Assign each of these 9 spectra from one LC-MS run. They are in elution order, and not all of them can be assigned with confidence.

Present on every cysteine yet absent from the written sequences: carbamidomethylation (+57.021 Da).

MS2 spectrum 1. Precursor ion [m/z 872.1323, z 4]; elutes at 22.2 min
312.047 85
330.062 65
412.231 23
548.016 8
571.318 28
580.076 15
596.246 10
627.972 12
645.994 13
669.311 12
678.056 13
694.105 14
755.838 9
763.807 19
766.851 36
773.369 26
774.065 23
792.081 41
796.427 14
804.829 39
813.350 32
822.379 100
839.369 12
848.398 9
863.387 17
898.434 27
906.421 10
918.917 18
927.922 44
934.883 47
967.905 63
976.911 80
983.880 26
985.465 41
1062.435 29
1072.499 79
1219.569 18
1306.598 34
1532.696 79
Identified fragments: y3 412.23, y8 898.43, y9 985.47, y10 1072.50, y11 1219.57, y12 1306.60, y14 1532.70, y14++ 766.85, b9 1062.44, b17++ 976.91, b14-H2O++ 804.83, b17-H3PO4++ 927.92, b17-H2O++ 967.91
First choice: RTNSDS(+79.97)ALHQSTM(+15.99)TPTQPESFSSGSQDVHQK selected as M+1 - very low; else RTNS(+79.97)DSALHQSTM(+15.99)TPTQPESFSSGSQDVHQK selected as M+1 - very low; else RT(+79.97)NSDSALHQSTM(+15.99)TPTQPESFSSGSQDVHQK selected as M+1 - very low; else RTNSDSALHQSTM(+15.99)T(+79.97)PTQPESFSSGSQDVHQK selected as M+1 - very low
Measured neutral mass: 3484.500 Da (M+1 peak)

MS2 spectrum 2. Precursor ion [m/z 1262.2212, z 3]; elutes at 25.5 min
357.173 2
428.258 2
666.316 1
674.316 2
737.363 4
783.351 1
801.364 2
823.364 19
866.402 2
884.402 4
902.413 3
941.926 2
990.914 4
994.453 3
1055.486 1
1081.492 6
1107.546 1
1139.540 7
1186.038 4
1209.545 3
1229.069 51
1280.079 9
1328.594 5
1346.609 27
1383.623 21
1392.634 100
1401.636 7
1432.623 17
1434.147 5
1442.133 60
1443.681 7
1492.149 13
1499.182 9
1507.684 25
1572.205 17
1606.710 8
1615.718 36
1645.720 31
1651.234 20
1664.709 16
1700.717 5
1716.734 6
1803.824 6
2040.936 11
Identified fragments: y5 666.32, y6 737.36, y7 866.40, y8 994.45, y9 1081.49, y10 1209.55, y11 1346.61, y14 1645.72, y14++ 823.36, y17++ 990.91, y27++ 1492.15, y30++ 1664.71, b8 801.36, b9 902.41, b18 1803.82, y11-H2O 1328.59, y19-H3PO4++ 1055.49, y22-H3PO4++ 1186.04, y24-H3PO4++ 1280.08, y26-H3PO4++ 1392.63, y26-H2O++ 1432.62, y28-H3PO4++ 1507.68, y29-H3PO4++ 1572.21, y30-H3PO4++ 1615.72, y31-H3PO4++ 1651.23, b8-H2O 783.35, b9-H2O 884.40, b21-H3PO4 2040.94
First choice: VGVEASEETPQTSSSSARPGT(+79.97)PSDHQSQEASQFER selected as M+1 - fairly high
Measured neutral mass: 3783.642 Da (M+1 peak); Order not fixed by the main ion series: V1-A5, S6-E8, P10-R18, P19-T21, P22-D24, S31-R35

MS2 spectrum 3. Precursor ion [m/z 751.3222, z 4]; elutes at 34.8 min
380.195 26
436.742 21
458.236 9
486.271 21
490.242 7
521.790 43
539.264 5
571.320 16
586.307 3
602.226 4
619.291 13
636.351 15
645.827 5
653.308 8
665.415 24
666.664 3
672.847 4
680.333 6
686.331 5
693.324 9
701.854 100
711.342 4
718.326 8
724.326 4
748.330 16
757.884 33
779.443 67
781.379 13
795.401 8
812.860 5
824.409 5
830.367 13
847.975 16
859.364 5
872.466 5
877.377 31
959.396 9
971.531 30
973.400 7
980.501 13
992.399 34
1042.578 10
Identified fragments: y4 490.24, y5 619.29, y6 748.33, y7 877.38, y8 992.40, b7++ 380.20, b8 872.47, b8++ 436.74, b9 971.53, b9++ 486.27, b10 1042.58, b10++ 521.79, b11++ 571.32, b14++ 757.88, y7-H2O 859.36
First choice: VHISGQHLVAVEEDAES(+79.97)EDEEEEDVK - fairly high
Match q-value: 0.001; Measured neutral mass: 3001.260 Da; Order not fixed by the main ion series: V1-H7, E12-D14, A15-E18, E23-K26

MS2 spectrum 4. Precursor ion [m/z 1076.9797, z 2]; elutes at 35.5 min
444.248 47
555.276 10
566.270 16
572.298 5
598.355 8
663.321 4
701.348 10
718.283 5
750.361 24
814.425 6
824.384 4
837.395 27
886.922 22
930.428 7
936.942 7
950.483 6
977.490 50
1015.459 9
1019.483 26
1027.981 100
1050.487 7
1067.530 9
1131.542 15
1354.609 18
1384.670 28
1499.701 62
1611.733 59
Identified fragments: y4 444.25, y5 572.30, y6 701.35, y7 814.43, y8 977.49, y12 1384.67, y13 1499.70, y13++ 750.36, y15++ 886.92, y5-NH3 555.28, b12-H3PO4 1354.61, b12-NH3++ 718.28, b14-H3PO4 1611.73, parent-H3PO4++ 1027.98
First choice: S(+79.97)NVCIN(+0.98)GNHVYLEQPEAK - fairly high
Measured neutral mass: 2151.945 Da; Order not fixed by the main ion series: S1-V3, C4-I5, G7-V10, P15-K18

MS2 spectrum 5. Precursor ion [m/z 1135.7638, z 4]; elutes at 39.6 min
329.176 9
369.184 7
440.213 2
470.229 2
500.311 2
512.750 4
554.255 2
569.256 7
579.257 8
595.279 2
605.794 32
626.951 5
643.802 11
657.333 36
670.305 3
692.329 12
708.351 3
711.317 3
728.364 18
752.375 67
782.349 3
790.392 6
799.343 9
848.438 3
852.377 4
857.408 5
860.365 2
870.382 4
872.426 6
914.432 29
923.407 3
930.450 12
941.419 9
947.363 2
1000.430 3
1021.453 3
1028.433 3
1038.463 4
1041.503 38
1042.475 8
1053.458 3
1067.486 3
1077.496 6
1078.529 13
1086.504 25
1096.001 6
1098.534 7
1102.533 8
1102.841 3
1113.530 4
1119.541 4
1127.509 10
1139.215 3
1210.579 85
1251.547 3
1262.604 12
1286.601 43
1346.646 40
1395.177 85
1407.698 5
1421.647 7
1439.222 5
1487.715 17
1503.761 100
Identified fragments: no assignments
First choice: no peptide assigned
Measured neutral mass: 4539.026 Da

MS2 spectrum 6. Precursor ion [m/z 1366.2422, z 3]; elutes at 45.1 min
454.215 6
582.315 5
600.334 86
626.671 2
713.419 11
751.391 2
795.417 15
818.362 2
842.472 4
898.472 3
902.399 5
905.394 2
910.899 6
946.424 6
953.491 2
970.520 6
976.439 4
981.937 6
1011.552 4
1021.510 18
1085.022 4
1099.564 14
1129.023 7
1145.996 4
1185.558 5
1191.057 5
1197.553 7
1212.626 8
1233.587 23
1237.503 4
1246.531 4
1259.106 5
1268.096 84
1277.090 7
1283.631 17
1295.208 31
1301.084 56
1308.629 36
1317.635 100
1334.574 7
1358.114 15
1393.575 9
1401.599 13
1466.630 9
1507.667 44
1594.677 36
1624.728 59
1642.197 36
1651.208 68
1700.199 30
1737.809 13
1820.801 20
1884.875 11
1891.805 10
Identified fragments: y5 600.33, y6 713.42, y7 842.47, y8 970.52, y9 1099.56, b7 795.42, b9 1021.51, b11 1233.59, b13 1507.67, y5-H2O 582.32, y8-NH3 953.49, y15-H2O 1820.80, y15-H2O++ 910.90, y22-H3PO4++ 1246.53, b30-H3PO4++ 1700.20
First choice: LKN(+0.98)GFPHPEPDCNPS(+79.97)EAASEESNS(+79.97)EIEQEIPVEQK - fairly high
Measured neutral mass: 4095.705 Da; Order not fixed by the main ion series: L1-H7, P8-E9, P10-D11, C12-N13, P14-I26, P31-K35

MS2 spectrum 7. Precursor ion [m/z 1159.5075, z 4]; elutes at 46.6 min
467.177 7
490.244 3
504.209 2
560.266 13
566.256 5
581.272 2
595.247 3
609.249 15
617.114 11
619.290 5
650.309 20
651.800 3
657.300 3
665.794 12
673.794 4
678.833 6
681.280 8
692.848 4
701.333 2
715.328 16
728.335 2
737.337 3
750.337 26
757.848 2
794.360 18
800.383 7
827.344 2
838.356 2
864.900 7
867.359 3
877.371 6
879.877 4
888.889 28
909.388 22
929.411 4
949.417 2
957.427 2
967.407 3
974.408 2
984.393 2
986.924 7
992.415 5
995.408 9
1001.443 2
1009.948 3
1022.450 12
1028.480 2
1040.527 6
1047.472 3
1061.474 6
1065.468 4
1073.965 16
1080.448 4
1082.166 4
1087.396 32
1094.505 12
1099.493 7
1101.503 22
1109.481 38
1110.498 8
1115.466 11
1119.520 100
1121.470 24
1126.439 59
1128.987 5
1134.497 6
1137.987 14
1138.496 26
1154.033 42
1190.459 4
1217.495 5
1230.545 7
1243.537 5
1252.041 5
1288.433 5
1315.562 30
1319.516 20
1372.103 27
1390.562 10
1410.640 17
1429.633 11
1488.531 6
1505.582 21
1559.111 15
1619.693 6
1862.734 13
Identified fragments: y6 619.29, y9 967.41, y13 1429.63, y16++ 864.90, y17++ 929.41, b13++ 888.89
First choice: VLRGCWLLY(+79.97)YQEDMFVN(+0.98)HCVLEEGLYADLTSCGCPASK - very low; else VLRGCWLLY(+79.97)YQEDMFVNHCVLEEGLYADLTSCGCPASK selected as M+1 - very low; else VLRGCWLLYY(+79.97)QEDMFVNHCVLEEGLYADLTSCGCPASK selected as M+1 - very low
Measured neutral mass: 4634.001 Da

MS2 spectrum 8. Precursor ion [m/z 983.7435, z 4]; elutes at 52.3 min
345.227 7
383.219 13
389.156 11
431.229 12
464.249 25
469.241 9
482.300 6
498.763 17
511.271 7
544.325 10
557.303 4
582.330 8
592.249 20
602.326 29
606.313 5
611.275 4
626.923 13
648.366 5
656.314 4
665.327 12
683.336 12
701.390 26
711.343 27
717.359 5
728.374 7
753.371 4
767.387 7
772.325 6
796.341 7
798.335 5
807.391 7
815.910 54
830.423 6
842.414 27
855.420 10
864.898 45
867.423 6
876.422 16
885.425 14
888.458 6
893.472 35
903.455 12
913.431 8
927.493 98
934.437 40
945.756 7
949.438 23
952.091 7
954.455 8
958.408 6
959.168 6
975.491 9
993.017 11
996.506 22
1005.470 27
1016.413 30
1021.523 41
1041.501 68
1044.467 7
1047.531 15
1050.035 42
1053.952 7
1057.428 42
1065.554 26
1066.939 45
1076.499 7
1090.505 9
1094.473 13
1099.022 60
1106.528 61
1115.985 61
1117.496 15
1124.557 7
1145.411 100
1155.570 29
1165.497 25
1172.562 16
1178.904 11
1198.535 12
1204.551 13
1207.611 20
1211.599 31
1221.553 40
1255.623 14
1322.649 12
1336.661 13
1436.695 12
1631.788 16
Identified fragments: y3 345.23, y5 602.33, y6 701.39, y7 830.42, y8 927.49, y8++ 464.25, y9 1094.47, y15++ 864.90, y19++ 1041.50, y20++ 1099.02, y21++ 1155.57, b7 648.37, b11 1065.55, y9-H3PO4 996.51, y9-H2O 1076.50, y9-H3PO4++ 498.76, y10-H3PO4 1124.56, y10-H2O 1204.55, y11-H3PO4 1211.60, y11-H3PO4++ 606.31, y13-H3PO4 1436.70, y14-H3PO4++ 767.39, y15-H3PO4++ 815.91, y20-H3PO4++ 1050.04, y20-NH3++ 1090.51, b11-H2O 1047.53
First choice: TAPLPPASQTTPLQM(+15.99)ALN(+0.98)GKPAPPPQSQS(+79.97)PEVEQLGR selected as M+1 - fairly high
Measured neutral mass: 3930.945 Da (M+1 peak); Order not fixed by the main ion series: T1-A7, S8-T11, P12-A16, G19-A22, P23-Q28, E33-Q34, L35-R37

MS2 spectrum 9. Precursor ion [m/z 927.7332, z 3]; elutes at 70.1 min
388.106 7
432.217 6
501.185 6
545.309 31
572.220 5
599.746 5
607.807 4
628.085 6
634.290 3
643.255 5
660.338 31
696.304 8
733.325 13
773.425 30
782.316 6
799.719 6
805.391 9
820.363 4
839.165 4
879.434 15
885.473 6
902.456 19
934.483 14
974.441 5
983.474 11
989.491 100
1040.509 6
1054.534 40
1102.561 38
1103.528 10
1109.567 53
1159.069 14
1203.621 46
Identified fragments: y4 432.22, y5 545.31, y6 660.34, y7 773.43, y8 902.46, y9 989.49, y10 1102.56, y11 1203.62, y18-H3PO4++ 983.47
First choice: DGPPS(+79.97)ALGS(+79.97)RES(+79.97)LATLSELDLGAER - medium
Measured neutral mass: 2780.178 Da

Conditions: In terms of species, the sample is from Homo sapiens. Sample conditions: strain: P31/FUJ; material: acute myeloid leukaemia cell line cells; health: acute myeloid leukaemia; extract: phosphopeptide enrichment (TiO2). Proteins were digested with trypsin. The mass spectrometer used for acquisition was Q Exactive.